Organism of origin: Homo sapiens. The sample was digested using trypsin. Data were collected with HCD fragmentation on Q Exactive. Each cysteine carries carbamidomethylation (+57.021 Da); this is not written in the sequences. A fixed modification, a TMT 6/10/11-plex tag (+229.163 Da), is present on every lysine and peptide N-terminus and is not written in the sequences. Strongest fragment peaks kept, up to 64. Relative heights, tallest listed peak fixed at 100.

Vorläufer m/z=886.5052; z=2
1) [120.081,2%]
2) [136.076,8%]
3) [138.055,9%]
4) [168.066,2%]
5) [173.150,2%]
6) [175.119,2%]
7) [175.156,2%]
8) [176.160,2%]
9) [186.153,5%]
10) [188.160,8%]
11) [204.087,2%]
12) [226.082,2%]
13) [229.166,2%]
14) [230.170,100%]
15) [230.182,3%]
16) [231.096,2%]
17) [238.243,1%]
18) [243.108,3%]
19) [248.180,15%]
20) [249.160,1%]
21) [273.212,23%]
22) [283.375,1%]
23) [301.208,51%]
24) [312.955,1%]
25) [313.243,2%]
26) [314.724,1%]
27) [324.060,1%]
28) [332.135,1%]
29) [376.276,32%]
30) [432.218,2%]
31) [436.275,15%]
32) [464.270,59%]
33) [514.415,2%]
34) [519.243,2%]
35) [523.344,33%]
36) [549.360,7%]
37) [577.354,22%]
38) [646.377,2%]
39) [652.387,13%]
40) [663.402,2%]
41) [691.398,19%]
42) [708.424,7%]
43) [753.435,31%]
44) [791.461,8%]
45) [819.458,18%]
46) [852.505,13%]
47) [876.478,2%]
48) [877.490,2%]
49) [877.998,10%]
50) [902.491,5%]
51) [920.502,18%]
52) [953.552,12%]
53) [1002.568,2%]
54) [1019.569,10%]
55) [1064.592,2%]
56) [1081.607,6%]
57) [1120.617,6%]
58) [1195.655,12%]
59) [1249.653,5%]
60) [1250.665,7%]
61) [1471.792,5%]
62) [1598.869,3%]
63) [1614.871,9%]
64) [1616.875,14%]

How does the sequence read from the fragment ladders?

Given a precursor m/z of 886.5052 and a charge of 2+, the neutral mass equals 1770.996 Da.

For the y series, read from the C-terminus and start from water plus a proton (19.018):
y1 376.276: +357.258 = K(+229.16)
y2 523.344: +147.068 = F
y3 652.387: +129.043 = E
y4 753.435: +101.048 = T
y5 852.505: +99.070 = V
y6 953.552: +101.047 = T
y7 1081.607: +128.055 = Q
y8 1195.655: +114.048 = N
y10 1471.792: +276.137 = a gap, perhaps L/I + Y
The gap from the last y ion to the whole peptide (MH+) is 300.21, which corresponds to A with the terminal +229.16

Reading from the N-terminal end, the b series starts at a proton (1.007):
b1 301.208: +300.201 = A with the terminal +229.16
b2 464.270: +163.062 = Y
b3 577.354: +113.084 = L/I
b4 691.398: +114.044 = N
b5 819.458: +128.060 = Q
b6 920.502: +101.044 = T
b7 1019.569: +99.067 = V
b8 1120.617: +101.048 = T
b9 1249.653: +129.036 = E
Step from the final b ion to the whole peptide (MH+ - H2O): 504.34 = a gap, perhaps F + K(+229.16)

The matched peptide is AYLNQTVTEFK, calculated mass 1770.992 Da. The ladders do not distinguish L from I.

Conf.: near certain, 99%
Peaks accounted for: 230.170 (tag ion) | 464.270 (b_2) | 301.208 (b_1) | 523.344 (y_2) | 376.276 (y_1) | 753.435 (y_4) | 273.212 (a_1) | 577.354 (b_3) | 691.398 (b_4) | 819.458 (b_5) | 920.502 (b_6) | 436.275 (a_2) | 652.387 (y_3) | 852.505 (y_5) | 953.552 (y_6) | 1195.655 (y_8) | 1019.569 (b_7) | 877.998 (p-NH3^2+) | 791.461 (a_5) | 136.076 (immonium Y) | 1250.665 (b_9 13C) | 549.360 (a_3) | 1120.617 (b_8) | 1081.607 (y_7) | 902.491 (b_6-H2O) | 1471.792 (y_10) | 1249.653 (b_9) | 243.108 (int(NQ)) | 1064.592 (y_7-NH3) | 663.402 (a_4) | 120.081 (immonium F) | 877.490 (p-H2O^2+) | 231.096 (int(TE))